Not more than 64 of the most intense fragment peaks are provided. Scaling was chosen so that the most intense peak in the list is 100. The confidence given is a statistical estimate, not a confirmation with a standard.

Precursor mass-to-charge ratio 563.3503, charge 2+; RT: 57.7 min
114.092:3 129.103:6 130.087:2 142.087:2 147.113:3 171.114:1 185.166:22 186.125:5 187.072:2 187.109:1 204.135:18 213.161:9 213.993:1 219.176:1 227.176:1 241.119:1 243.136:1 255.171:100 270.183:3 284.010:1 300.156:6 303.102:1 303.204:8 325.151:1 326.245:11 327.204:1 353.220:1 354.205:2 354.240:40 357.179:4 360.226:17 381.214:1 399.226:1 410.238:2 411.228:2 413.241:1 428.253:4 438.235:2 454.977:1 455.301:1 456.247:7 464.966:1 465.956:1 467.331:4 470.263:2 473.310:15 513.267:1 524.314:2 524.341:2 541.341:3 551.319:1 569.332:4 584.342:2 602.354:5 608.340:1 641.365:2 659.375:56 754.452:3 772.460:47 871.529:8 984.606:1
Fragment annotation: 147.11 = y1 +K, 204.14 = y2 +G, 303.20 = y3 +V, 360.23 = y4 +G, 473.31 = y5 +L, 602.35 = y6 +E, 659.38 = y7 +G, 772.46 = y8 +I, 871.53 = y9 +V, 984.61 = y10 +L, 142.09 = b1 +[Acetyl]-V, 255.17 = b2 +L, 354.24 = b3 +V, 524.34 = b5 +IG, 129.10 = y1-18, 130.09 = y1-17, 186.13 = y2-18, 187.11 = y2-17, 584.34 = y6-18, 641.37 = y7-18, 754.45 = y8-18, 114.09 = a1, 227.18 = a2, 326.25 = a3, 171.11 = int IG, 185.17 = int LV-28, 187.07 = int GE, 213.16 = int LV, 243.14 = int EL, 270.18 = int VIG, 300.16 = int IGE, 327.20 = int LGVG, 357.18 = int GELG, 399.23 = int VIGE, 413.24 = int IGEL
ID: [Acetyl]-VLVIGELGVGK (confidence 0.99)
Modified residues: acetylation on the N-terminus | Monoisotopic mass: 1124.6805 Da | Mass error: +4.9 ppm | Share of listed intensity explained: 89% | Bond coverage: 10 of 10 | From protein: Ras-related protein Rab-32 (RAB32, Q13637) | Protein positions: 28-38 | Organism: Homo sapiens | Observed mass: 1124.686 Da | Residues the ladder does not order: none

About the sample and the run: Species sampled: Homo sapiens. Peptides were produced with trypsin as the protease. MS/MS fragmentation: HCD.